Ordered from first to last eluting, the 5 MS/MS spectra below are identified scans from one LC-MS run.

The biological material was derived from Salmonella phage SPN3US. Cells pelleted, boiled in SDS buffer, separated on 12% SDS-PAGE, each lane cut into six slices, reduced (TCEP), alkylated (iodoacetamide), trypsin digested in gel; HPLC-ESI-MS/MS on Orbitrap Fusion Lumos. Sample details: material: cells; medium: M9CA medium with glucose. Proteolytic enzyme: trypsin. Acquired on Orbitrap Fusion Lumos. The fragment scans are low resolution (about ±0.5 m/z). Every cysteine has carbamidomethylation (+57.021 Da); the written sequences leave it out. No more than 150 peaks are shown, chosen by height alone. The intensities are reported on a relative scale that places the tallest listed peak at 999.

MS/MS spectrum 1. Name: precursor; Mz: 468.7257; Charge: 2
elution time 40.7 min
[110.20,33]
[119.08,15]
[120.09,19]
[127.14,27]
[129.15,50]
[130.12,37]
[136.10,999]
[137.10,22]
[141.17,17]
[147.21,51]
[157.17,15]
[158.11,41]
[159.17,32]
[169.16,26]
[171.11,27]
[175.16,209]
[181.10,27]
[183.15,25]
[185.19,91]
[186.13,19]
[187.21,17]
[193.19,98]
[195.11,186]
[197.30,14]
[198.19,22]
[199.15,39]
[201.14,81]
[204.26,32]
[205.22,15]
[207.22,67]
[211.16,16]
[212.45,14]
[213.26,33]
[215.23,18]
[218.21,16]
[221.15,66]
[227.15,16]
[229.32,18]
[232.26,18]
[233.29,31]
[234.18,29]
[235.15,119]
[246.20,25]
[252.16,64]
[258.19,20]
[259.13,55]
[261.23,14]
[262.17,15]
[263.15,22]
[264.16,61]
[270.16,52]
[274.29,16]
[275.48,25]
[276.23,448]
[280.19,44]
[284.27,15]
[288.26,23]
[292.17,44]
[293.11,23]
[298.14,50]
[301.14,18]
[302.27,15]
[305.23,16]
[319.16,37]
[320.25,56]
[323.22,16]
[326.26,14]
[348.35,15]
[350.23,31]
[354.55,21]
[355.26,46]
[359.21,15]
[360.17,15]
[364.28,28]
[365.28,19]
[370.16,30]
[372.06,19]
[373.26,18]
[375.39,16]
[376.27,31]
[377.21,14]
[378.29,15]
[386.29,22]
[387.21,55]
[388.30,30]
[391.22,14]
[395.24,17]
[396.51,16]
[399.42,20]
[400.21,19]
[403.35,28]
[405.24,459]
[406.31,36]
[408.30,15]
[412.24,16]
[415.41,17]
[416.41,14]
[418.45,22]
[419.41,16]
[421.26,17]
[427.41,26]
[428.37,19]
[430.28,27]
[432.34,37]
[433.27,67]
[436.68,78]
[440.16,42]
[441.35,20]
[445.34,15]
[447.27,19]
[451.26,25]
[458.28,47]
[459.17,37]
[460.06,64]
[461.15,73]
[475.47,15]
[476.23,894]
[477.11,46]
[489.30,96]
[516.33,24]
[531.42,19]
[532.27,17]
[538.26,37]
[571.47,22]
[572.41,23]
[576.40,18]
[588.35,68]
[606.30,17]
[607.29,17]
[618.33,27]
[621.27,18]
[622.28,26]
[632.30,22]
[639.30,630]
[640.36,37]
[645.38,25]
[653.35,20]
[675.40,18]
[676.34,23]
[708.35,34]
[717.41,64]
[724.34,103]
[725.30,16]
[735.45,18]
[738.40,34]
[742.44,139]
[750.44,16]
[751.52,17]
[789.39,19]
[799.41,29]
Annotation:
ion	m/z
y(1) +R	175.16
y(2) +T	276.23
y(3) +E	405.24
y(4) +A	476.23
y(5) +Y	639.30
y(6) +V	738.40
b(2) +(pyro)-QS	199.15
b(3) +V	298.14
b(4) +Y	461.15
y(1)-NH3	158.11
y(2)-NH3	259.13
y(3)-H2O	387.21
y(4)-H2O	458.28
y(5)-NH3	622.28
b(2)-H2O	181.10
b(3)-H2O	280.19
a(2)	171.11
a(3)	270.16
immonium Y	136.10
y(3) isotope	406.31
y(4) isotope	477.11
y(5) isotope	640.36
Sequence: (pyro)-QSVYAETR [secure, 99%]

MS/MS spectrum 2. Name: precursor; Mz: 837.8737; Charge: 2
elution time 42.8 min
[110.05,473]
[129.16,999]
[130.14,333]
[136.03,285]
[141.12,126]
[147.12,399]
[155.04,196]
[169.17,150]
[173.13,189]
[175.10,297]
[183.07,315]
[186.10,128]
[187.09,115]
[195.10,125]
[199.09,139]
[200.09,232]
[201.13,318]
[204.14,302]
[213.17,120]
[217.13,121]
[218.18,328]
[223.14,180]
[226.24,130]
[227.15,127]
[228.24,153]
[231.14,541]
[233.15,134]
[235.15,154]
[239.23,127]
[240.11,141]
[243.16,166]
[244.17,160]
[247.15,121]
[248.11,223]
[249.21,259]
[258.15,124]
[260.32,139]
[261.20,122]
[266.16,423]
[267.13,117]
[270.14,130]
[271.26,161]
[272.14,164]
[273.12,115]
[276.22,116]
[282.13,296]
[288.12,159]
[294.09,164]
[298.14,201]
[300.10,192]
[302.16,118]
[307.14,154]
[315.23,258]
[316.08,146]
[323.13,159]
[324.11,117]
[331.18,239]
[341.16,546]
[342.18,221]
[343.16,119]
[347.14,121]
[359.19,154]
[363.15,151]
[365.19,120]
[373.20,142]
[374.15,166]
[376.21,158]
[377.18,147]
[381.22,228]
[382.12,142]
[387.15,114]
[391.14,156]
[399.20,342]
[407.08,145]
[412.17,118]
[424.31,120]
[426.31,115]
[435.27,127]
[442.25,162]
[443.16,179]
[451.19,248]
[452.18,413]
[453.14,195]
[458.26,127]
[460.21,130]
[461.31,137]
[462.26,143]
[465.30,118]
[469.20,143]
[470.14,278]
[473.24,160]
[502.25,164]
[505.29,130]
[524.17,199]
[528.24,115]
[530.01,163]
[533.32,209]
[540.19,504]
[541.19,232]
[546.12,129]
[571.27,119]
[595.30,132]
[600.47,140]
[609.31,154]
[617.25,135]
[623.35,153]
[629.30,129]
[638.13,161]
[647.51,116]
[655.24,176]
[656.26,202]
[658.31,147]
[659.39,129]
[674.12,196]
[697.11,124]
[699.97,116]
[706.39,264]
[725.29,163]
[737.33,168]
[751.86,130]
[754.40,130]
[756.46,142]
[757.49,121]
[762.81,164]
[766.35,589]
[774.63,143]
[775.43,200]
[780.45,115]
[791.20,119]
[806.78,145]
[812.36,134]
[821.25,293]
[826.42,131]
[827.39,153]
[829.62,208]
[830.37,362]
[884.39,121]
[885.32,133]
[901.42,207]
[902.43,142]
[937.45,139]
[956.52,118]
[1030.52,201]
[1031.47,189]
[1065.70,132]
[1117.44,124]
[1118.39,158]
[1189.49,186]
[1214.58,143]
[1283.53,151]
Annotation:
ion	m/z
y(1) +K	147.12
y(2) +G	204.14
y(3) +H	341.16
y(4) +Q	469.20
y(5) +W	655.24
y(6) +V	754.40
y(8) +MA	956.52
b(2) +EA	201.13
y(1)-H2O	129.16
y(2)-H2O	186.10
b(2)-H2O	183.07
b(3)-H2O	298.14
b(4)-H2O	399.20
b(5)-H2O	470.14
a(2)	173.13
a(3)	288.12
a(5)	460.21
immonium H	110.05
Sequence: EADTAACMAVWQHGK [secure, 99%]

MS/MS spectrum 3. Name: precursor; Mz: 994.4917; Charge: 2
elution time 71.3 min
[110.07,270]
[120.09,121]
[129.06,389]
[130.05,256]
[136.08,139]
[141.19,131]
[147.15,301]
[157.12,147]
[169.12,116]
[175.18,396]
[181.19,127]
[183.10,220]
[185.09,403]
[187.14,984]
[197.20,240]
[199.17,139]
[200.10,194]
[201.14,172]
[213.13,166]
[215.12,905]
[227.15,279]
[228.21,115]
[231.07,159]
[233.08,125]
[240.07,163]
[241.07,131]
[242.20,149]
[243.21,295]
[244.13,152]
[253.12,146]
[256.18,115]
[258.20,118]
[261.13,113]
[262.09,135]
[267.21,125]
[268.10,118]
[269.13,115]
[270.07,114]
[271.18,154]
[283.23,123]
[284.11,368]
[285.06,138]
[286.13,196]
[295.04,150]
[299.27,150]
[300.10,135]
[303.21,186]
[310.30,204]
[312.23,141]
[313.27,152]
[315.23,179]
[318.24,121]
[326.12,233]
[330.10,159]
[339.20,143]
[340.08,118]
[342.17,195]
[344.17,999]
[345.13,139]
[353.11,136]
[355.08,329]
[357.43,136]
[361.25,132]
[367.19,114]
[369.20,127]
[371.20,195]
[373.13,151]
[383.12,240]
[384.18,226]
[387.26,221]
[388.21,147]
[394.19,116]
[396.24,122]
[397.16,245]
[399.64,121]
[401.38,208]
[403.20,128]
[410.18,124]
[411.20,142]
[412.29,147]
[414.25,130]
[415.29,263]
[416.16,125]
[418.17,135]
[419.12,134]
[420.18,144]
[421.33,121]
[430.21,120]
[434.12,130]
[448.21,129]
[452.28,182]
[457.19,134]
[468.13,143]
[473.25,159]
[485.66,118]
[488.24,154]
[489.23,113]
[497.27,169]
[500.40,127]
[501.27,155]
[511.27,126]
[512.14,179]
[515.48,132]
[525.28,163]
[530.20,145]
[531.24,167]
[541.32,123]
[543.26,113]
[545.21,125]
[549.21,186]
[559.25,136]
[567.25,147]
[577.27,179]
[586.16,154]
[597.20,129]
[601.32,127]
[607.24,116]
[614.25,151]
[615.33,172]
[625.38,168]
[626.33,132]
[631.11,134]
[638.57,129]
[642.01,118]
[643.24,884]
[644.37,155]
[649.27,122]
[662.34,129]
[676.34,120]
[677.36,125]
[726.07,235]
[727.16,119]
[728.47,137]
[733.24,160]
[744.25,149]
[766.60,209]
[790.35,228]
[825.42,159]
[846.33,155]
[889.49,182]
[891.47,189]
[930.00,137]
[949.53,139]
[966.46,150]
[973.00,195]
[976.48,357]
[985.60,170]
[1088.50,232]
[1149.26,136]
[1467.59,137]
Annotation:
ion	m/z
y(1) +K	147.15
y(4) +DNI	489.23
y(6) +PG	643.24
y(7) +M(ox)	790.35
y(8) +V	889.49
b(2) +TI	215.12
b(3) +E	344.17
b(4) +L	457.19
y(1)-H2O	129.06
y(2)-H2O	242.20
b(2)-H2O	197.20
b(3)-H2O	326.12
a(2)	187.14
prec-H2O++	985.60
y(6) isotope	644.37
Sequence: TIELPEGVEMVM(ox)PGDNIK [probable, 90%]

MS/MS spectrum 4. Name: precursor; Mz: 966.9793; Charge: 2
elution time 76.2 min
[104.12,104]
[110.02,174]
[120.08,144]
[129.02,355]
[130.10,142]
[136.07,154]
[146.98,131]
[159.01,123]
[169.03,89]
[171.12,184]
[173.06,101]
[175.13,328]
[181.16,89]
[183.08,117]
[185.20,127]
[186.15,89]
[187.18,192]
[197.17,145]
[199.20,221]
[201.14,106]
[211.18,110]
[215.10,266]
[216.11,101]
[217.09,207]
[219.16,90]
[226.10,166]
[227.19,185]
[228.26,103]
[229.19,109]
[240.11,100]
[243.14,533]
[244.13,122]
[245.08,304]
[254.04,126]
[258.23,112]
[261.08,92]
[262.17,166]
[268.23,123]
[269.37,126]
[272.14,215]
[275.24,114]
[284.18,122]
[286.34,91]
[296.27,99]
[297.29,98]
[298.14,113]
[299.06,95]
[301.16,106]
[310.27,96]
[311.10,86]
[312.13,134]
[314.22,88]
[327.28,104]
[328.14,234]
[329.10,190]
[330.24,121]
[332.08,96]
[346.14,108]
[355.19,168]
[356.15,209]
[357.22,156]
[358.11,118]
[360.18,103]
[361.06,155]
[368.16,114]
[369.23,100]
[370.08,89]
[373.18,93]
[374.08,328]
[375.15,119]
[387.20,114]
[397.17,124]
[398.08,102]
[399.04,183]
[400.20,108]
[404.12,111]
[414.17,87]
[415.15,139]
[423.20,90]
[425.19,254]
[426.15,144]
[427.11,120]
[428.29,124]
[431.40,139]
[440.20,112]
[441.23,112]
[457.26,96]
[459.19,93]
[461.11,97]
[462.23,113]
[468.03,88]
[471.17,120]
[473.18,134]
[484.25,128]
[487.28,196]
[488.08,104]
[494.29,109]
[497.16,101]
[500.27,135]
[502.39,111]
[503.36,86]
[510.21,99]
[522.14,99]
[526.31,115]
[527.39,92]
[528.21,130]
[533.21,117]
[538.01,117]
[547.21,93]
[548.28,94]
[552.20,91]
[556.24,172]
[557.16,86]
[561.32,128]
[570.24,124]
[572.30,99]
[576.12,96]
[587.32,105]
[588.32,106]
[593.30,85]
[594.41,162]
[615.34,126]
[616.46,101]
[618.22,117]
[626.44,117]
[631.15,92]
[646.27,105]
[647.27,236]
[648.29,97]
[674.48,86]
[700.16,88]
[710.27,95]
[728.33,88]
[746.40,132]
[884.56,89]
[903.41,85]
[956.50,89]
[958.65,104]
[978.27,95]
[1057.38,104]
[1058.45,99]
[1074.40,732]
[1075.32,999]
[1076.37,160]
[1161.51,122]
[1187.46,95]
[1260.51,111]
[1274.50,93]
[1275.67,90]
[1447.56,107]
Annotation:
ion	m/z
y(1) +R	175.13
y(3) +TQ	404.12
y(5) +WG	647.27
y(10)	1074.40
y(12) +SL	1274.50
b(2) +EL	243.14
b(3) +M	374.08
b(4) +I	487.28
b(5) +T	588.32
b(7) +AS	746.40
b(9) +LP	956.50
y(3)-NH3	387.20
y(8)-NH3	903.41
b(3)-H2O	356.15
b(5)-H2O	570.24
b(7)-H2O	728.33
a(2)	215.10
a(3)	346.14
immonium M	104.12
immonium W	159.01
b(3) isotope	375.15
y(5) isotope	648.29
y(12) isotope	1275.67
Sequence: ELMITASLPGSGEWGTQR [secure, 99%]

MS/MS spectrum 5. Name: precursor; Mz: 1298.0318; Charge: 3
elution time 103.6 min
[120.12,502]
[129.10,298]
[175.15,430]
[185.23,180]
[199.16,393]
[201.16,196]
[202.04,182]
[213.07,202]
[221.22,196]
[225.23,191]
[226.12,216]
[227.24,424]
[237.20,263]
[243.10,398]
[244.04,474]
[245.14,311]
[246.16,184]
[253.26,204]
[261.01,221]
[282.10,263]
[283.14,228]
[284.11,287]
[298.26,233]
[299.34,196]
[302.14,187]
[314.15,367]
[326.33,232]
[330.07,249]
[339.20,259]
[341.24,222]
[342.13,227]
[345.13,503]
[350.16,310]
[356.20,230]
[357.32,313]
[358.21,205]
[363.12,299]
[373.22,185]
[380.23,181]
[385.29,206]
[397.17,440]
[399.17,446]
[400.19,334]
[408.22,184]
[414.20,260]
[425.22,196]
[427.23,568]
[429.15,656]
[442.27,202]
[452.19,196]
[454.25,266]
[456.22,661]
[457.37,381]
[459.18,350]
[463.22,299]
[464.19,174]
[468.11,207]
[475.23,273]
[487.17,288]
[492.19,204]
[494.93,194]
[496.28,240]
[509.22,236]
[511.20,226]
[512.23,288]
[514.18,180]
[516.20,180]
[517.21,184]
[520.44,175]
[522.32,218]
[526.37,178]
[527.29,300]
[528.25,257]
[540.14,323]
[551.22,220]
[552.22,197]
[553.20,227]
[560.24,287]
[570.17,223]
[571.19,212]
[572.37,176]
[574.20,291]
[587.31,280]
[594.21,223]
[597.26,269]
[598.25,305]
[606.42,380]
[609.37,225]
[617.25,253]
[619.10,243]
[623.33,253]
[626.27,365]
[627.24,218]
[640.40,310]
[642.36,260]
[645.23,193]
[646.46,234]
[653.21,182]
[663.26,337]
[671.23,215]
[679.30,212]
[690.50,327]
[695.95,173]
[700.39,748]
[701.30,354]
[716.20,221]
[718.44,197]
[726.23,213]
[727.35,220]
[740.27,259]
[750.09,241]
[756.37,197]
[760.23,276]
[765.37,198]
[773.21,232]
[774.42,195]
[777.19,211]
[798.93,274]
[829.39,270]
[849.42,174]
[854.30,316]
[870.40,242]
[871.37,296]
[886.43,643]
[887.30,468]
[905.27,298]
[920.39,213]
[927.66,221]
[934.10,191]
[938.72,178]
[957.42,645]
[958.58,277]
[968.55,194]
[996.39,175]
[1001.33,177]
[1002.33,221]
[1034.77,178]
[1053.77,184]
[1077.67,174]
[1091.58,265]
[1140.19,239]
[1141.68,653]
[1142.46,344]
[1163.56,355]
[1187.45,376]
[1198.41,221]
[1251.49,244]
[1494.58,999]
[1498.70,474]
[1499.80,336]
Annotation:
ion	m/z
y(1) +R	175.15
y(5)	459.18
y(6) +Q	587.31
y(7) +I	700.39
y(8) +E	829.39
y(9) +G	886.43
y(10) +A	957.42
y(15)	1498.70
y(29)++	1494.58
b(3) +FTN	363.12
b(4) +E	492.19
b(5) +N	606.42
b(6) +G	663.26
b(7) +N	777.19
b(8) +K	905.27
b(9) +P	1002.33
b(20)++	1091.58
y(5)-NH3	442.27
b(3)-H2O	345.13
b(6)-H2O	645.23
y(12) or y(22)++	1141.68
immonium F	120.12
y(7) isotope	701.30
y(9) isotope	887.30
y(10) isotope	958.58
y(15) isotope	1499.80
Sequence: FTNENGNKPPVSLIVGREDNLVPFIAIAGEIQGVGAR [probable, 90%]